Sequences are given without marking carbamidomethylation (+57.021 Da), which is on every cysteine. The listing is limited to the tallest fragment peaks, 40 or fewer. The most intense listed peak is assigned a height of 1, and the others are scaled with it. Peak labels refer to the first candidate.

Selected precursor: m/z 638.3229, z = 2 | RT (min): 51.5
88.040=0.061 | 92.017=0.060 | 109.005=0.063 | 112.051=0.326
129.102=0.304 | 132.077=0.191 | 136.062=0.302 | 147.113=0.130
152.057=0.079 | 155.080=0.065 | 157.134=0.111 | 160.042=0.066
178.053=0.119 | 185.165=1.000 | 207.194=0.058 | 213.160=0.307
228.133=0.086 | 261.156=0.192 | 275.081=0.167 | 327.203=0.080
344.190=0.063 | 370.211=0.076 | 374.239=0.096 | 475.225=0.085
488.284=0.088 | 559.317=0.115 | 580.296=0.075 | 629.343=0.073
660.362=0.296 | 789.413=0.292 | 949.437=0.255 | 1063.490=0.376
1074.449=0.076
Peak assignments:
147.113 y1
261.156 y2
374.239 y3
488.284 y4
559.317 y5
660.362 y6
789.413 y7
949.437 y8
475.225 y8(2+)
1063.490 y9
213.160 b2
327.203 b3
129.102 y1-H2O
185.165 a2
228.133 internal NL
275.081 internal NC
Assignment: LVNCETANLNK 99%
Monoisotopic mass: 1274.6289 Da | Precursor mass error: +1.8 ppm | Matched intensity: 67% | Precursor neutral mass: 1274.631 Da | Order not shown by the fragments: L1-V2

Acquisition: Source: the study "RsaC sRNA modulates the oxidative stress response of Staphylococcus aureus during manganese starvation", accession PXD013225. Sample organism: Staphylococcus aureus. Sample conditions: material: cytoplasmic proteins; method: label-free nanoLC-MS/MS. Digestion protease: trypsin.